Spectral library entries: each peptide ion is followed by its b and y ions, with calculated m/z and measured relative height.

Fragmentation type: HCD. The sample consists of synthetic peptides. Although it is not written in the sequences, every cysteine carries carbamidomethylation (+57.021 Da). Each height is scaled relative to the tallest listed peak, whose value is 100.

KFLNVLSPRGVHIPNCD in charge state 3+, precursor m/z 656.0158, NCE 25
MZ=276.171|INT=5 [b2] MZ=294.075|INT=16 [y2]
MZ=389.255|INT=2 [b3] MZ=408.118|INT=5 [y3]
MZ=505.171|INT=90 [y4] MZ=606.367|INT=3 [b11²⁺]
MZ=618.255|INT=9 [y5] MZ=626.299|INT=3 [y11²⁺]
MZ=674.896|INT=47 [b12²⁺] MZ=682.841|INT=4 [y12²⁺]
MZ=715.450|INT=2 [b6] MZ=731.438|INT=100 [b13²⁺]
MZ=755.314|INT=1 [y6] MZ=779.964|INT=3 [b14²⁺]
MZ=789.396|INT=7 [y14²⁺] MZ=836.986|INT=9 [b15²⁺]
MZ=845.938|INT=17 [y15²⁺] MZ=919.473|INT=26 [y16²⁺]

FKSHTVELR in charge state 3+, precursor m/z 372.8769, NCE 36
MZ=175.119|INT=61 [y1] MZ=288.203|INT=100 [y2]
MZ=377.714|INT=13 [y6²⁺] MZ=417.246|INT=42 [y3]
MZ=500.262|INT=3 [b4] MZ=516.314|INT=55 [y4]
MZ=617.362|INT=88 [y5] MZ=754.421|INT=14 [y6]
MZ=841.453|INT=21 [y7]

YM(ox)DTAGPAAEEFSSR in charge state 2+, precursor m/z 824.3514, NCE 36
MZ=175.119|INT=14 [y1] MZ=262.151|INT=5 [y2]
MZ=311.106|INT=25 [b2] MZ=349.183|INT=10 [y3]
MZ=426.133|INT=18 [b3] MZ=496.251|INT=25 [y4]
MZ=497.235|INT=6 [y9²⁺] MZ=527.181|INT=4 [b4]
MZ=625.294|INT=22 [y5] MZ=655.239|INT=1 [b6]
MZ=754.337|INT=17 [y6] MZ=825.374|INT=23 [y7]
MZ=896.411|INT=10 [y8] MZ=993.464|INT=65 [y9]
MZ=1050.485|INT=100 [y10] MZ=1121.522|INT=51 [y11]
MZ=1222.570|INT=26 [y12] MZ=1337.597|INT=38 [y13]

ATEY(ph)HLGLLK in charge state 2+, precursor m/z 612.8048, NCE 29
MZ=147.113|INT=55 [y1] MZ=173.092|INT=23 [b2]
MZ=260.197|INT=34 [y2] MZ=302.135|INT=4 [b3]
MZ=373.281|INT=9 [y3] MZ=430.302|INT=38 [y4]
MZ=462.241|INT=25 [y7²⁺] MZ=483.210|INT=2 [b8²⁺]
MZ=526.762|INT=57 [y8²⁺] MZ=543.386|INT=27 [y5]
MZ=545.164|INT=8 [b4] MZ=577.286|INT=100 [y9²⁺]
MZ=680.445|INT=33 [y6] MZ=682.223|INT=13 [b5]
MZ=795.307|INT=21 [b6] MZ=852.329|INT=13 [b7]
MZ=923.475|INT=43 [y7] MZ=965.413|INT=48 [b8]
MZ=1052.518|INT=50 [y8] MZ=1078.497|INT=40 [b9]
MZ=1153.565|INT=3 [y9]

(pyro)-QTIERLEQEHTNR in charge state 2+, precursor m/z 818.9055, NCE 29
MZ=175.119|INT=59 [y1] MZ=289.162|INT=19 [y2]
MZ=326.171|INT=8 [b3] MZ=390.210|INT=21 [y3]
MZ=427.224|INT=4 [b7²⁺] MZ=455.214|INT=10 [b4]
MZ=527.268|INT=100 [y4] MZ=591.802|INT=96 [y9²⁺]
MZ=611.315|INT=23 [b5] MZ=624.304|INT=19 [b10²⁺]
MZ=656.311|INT=22 [y5] MZ=674.828|INT=20 [b11²⁺]
MZ=712.866|INT=9 [y11²⁺] MZ=724.399|INT=6 [b6]
MZ=731.850|INT=20 [b12²⁺] MZ=784.370|INT=54 [y6]
MZ=853.441|INT=53 [b7] MZ=913.412|INT=26 [y7]
MZ=981.500|INT=14 [b8] MZ=1026.496|INT=33 [y8]
MZ=1110.543|INT=69 [b9] MZ=1247.601|INT=14 [b10]
MZ=1462.692|INT=31 [b12]

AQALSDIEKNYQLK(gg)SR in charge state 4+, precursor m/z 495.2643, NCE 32
MZ=136.074|INT=41 [Imm-Y] MZ=175.119|INT=16 [y1]
MZ=200.103|INT=65 [b2] MZ=262.151|INT=48 [y2]
MZ=271.140|INT=38 [b3] MZ=504.289|INT=79 [y3]
MZ=575.820|INT=32 [y8²⁺] MZ=617.373|INT=97 [y4]
MZ=640.341|INT=37 [y9²⁺] MZ=696.883|INT=24 [y10²⁺]
MZ=745.432|INT=30 [y5] MZ=754.397|INT=39 [y11²⁺]
MZ=797.913|INT=100 [y12²⁺] MZ=908.495|INT=27 [y6]
MZ=1022.538|INT=51 [y7] MZ=1150.633|INT=12 [y8]

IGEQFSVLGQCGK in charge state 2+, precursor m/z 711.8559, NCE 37
MZ=147.113|INT=9 [y1] MZ=171.113|INT=30 [b2]
MZ=204.134|INT=16 [y2] MZ=300.155|INT=19 [b3]
MZ=364.165|INT=85 [y3] MZ=428.214|INT=10 [b4]
MZ=492.223|INT=13 [y4] MZ=549.245|INT=100 [y5]
MZ=575.282|INT=2 [b5] MZ=662.329|INT=78 [y6]
MZ=761.383|INT=25 [b7] MZ=848.429|INT=50 [y8]
MZ=995.498|INT=27 [y9] MZ=1123.556|INT=3 [y10]
MZ=1309.620|INT=7 [y12]

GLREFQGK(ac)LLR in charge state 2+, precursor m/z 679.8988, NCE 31
MZ=171.113|INT=22 [b2] MZ=175.119|INT=100 [y1]
MZ=288.203|INT=14 [y2] MZ=327.214|INT=34 [b3]
MZ=401.287|INT=13 [y3] MZ=456.257|INT=17 [b4]
MZ=479.759|INT=24 [b8²⁺] MZ=536.301|INT=16 [b9²⁺]
MZ=571.393|INT=9 [y4] MZ=592.843|INT=2 [b10²⁺]
MZ=594.846|INT=20 [y9²⁺] MZ=603.325|INT=9 [b5]
MZ=628.414|INT=56 [y5] MZ=651.388|INT=9 [y10²⁺]
MZ=731.383|INT=22 [b6] MZ=756.473|INT=44 [y6]
MZ=788.405|INT=15 [b7] MZ=903.541|INT=69 [y7]
MZ=958.510|INT=52 [b8] MZ=1032.584|INT=82 [y8]
MZ=1071.595|INT=48 [b9] MZ=1184.679|INT=53 [b10]

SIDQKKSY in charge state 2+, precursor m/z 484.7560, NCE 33
MZ=182.081|INT=39 [y1] MZ=201.123|INT=54 [b2]
MZ=269.113|INT=25 [y2] MZ=316.150|INT=15 [b3]
MZ=327.184|INT=9 [y5²⁺] MZ=350.703|INT=2 [b6²⁺]
MZ=384.698|INT=48 [y6²⁺] MZ=394.219|INT=8 [b7²⁺]
MZ=397.208|INT=46 [y3] MZ=441.240|INT=23 [y7²⁺]
MZ=444.209|INT=6 [b4] MZ=525.303|INT=38 [y4]
MZ=572.304|INT=3 [b5] MZ=653.362|INT=23 [y5]
MZ=700.399|INT=10 [b6] MZ=768.389|INT=100 [y6]
MZ=787.431|INT=8 [b7] MZ=881.473|INT=1 [y7]